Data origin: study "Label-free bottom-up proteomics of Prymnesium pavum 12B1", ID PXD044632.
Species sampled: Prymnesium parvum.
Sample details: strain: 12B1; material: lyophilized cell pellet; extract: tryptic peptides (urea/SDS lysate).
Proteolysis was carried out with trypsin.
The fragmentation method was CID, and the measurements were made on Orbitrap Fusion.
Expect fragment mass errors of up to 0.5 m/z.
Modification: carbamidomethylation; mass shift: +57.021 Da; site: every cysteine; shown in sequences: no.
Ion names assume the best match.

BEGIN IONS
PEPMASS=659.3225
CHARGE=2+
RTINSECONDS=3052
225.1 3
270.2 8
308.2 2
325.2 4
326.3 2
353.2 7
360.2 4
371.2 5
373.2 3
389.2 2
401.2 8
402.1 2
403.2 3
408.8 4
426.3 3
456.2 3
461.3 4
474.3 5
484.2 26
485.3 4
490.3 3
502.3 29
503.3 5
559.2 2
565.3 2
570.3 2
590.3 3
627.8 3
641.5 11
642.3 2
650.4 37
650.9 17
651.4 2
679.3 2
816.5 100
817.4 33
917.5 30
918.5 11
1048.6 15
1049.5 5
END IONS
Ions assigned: y3 at 360.2, y4 at 461.3, y5 at 590.3, y7 at 816.5, y7^2+ at 408.8, y8 at 917.5, y9 at 1048.6, b3 at 270.2, b4 at 401.2, b5 at 502.3, b5-H2O at 484.2, a4 at 373.2, a5 at 474.3, precursor-H2O^2+ at 650.4, b4 13C at 402.1, b5 13C at 503.3, y7 13C at 817.4, y8 13C at 918.5, y9 13C at 1049.5
Best candidate: LGVMTPEETNAR - very high, 99%
Mods: none
Error: -6.8 ppm
Matched intensity: 80%
Cleavages seen: 6 of 11
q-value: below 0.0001
Protein match: GS catalytic domain-containing protein (AB1Y20_016737, A0AB34IBY2)
Order not fixed by the main ion series: L1-V3, P6-E7, N10-R12